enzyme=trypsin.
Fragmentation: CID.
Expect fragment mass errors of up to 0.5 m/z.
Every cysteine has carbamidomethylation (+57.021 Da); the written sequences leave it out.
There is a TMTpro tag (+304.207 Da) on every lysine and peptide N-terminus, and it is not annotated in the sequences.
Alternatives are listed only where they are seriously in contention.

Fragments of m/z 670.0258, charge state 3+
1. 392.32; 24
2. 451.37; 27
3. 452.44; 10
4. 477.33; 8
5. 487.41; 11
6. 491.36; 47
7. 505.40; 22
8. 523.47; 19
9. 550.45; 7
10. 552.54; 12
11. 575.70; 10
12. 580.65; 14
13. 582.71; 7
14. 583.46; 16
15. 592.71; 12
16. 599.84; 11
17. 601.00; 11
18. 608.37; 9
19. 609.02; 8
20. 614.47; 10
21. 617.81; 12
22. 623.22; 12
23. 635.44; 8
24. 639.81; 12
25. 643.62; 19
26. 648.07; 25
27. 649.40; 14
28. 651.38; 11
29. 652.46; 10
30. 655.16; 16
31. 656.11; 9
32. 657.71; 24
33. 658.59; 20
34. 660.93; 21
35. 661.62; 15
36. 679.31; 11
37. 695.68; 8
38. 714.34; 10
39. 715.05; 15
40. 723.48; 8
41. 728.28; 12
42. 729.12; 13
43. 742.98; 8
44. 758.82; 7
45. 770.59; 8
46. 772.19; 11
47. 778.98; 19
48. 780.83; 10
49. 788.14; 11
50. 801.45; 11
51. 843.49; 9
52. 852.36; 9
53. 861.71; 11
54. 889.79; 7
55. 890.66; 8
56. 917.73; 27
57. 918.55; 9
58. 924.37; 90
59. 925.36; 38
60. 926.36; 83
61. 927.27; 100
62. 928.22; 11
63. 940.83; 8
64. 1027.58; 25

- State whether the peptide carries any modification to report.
  The answer is no.

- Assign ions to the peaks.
  491.36 [b3++] | 917.73 [b10++] | 1027.58 [y8] | 648.07 [b6++] | 583.46 [b5++] | 801.45 [b8++] | 788.14 [y10++] | 714.34 [y5] | 843.49 [y6]

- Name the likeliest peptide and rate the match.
  EKDAIECFMTR (98%)